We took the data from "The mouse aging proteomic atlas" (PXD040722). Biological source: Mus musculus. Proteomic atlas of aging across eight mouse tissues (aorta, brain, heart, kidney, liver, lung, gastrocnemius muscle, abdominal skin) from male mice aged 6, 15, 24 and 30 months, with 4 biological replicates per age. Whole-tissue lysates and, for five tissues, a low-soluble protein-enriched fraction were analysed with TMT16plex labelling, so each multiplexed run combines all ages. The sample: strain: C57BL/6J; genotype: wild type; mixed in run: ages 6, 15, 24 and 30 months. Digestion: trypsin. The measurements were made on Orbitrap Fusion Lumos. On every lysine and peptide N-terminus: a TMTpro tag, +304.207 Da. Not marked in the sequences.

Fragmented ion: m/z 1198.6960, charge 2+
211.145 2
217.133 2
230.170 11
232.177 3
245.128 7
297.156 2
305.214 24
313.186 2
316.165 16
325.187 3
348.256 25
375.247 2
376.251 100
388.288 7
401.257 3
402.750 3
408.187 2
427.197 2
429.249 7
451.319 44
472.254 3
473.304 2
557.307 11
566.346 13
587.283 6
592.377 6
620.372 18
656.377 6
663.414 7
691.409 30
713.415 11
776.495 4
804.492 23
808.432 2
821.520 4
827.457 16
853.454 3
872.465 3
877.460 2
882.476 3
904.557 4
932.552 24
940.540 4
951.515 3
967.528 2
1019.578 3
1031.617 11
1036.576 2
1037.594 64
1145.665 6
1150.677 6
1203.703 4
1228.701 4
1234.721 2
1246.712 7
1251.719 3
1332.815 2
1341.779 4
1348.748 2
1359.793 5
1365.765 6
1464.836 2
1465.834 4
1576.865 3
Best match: APFALQVNTLPLNFDK, 0.99
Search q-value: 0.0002
From protein: Pregnancy zone protein (Pzp, Q61838)
Taxon: Mus musculus
Precursor neutral mass: 2395.377 Da
Assignments:
* 211.145 = internal LP
* 217.133 = internal PF-CO
* 245.128 = internal PF
* 305.214 = whole tag
* 313.186 = internal ALQ
* 316.165 = internal PFA
* 325.187 = internal PLN
* 348.256 = a1
* 376.251 = b1
* 429.249 = internal PFAL
* 451.319 = y1
* 472.254 = internal PLNF
* 473.304 = b2
* 557.307 = internal PFALQ
* 566.346 = y2
* 587.283 = internal PLNFD
* 592.377 = a3
* 620.372 = b3
* 656.377 = internal PFALQV
* 663.414 = a4
* 691.409 = b4
* 713.415 = y3
* 776.495 = a5
* 804.492 = b5
* 827.457 = y4
* 904.557 = a6
* 932.552 = b6
* 940.540 = y5
* 1019.578 = y6-H2O
* 1031.617 = b7
* 1037.594 = y6
* 1145.665 = b8
* 1150.677 = y7
* 1228.701 = b9-H2O
* 1246.712 = b9
* 1251.719 = y8
* 1341.779 = b10-H2O
* 1348.748 = y9-NH3
* 1359.793 = b10
* 1365.765 = y9
* 1464.836 = y10